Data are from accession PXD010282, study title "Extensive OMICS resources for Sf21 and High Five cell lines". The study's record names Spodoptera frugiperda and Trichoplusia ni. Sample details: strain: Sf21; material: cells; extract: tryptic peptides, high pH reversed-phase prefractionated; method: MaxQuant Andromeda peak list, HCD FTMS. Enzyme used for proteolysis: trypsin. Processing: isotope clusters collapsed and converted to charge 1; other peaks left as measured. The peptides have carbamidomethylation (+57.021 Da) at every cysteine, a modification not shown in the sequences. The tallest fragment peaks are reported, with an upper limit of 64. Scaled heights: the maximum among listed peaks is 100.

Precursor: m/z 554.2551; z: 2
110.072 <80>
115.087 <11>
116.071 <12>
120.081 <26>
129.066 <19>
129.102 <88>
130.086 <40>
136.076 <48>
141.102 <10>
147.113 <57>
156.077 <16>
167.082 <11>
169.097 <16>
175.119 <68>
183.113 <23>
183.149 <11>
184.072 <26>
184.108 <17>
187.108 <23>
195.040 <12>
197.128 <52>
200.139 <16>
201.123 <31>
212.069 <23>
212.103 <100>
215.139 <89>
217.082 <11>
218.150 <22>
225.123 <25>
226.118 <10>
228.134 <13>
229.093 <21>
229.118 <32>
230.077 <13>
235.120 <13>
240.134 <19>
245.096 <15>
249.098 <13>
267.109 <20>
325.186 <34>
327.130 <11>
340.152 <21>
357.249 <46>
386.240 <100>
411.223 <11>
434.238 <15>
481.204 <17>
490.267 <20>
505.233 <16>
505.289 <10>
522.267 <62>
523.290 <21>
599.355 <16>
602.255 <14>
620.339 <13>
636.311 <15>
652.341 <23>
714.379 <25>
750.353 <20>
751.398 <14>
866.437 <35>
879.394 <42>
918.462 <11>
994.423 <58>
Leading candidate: IDENNPSYR
Estimated probability: 99%
PTMs: none
Elemental formula: C46H70N14O18
Matched intensity: 22%
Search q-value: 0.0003
Measured neutral mass: 1106.496 Da
Matched peaks:
- imm. Y, 136.076
- y1, 175.119
- a2, 201.123
- b2, 229.118
- b3-H2O, 340.152
- y4, 522.267
- y5, 636.311
- y6, 750.353
- y7, 879.394
- y8, 994.423